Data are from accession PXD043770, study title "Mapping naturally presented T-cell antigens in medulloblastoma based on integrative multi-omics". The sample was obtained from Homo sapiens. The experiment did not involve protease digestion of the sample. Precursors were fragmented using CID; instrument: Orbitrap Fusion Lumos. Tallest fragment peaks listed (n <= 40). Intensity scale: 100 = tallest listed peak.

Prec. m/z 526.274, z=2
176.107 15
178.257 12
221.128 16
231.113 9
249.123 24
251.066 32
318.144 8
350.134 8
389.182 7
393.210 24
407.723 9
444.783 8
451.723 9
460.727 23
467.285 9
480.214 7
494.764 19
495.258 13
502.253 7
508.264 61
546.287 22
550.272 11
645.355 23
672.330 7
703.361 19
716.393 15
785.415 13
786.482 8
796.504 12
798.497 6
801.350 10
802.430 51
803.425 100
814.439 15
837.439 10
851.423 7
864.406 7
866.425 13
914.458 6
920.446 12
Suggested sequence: FTSAVREEL [confident, 99%]
Mods: none
Calculated mass: 1050.5346 Da
Intensity explained: 44%
Source protein: Limb region 1 protein homolog (LMBR1, Q8WVP7)
Location: 450-458
Species: Homo sapiens
Residues whose order the peaks leave open: F1-T2, R6-E8
Peak annotations: 803.43: y7, 249.12: b2, 393.21: y7-H2O²⁺, 460.73: b8²⁺, 645.36: y5, 546.29: y4, 221.13: a2, 716.39: y6, 785.42: y7-H2O, 920.45: b8, 231.11: b2-H2O, 451.72: b8-H2O²⁺, 318.14: b3-H2O, 389.18: b4-H2O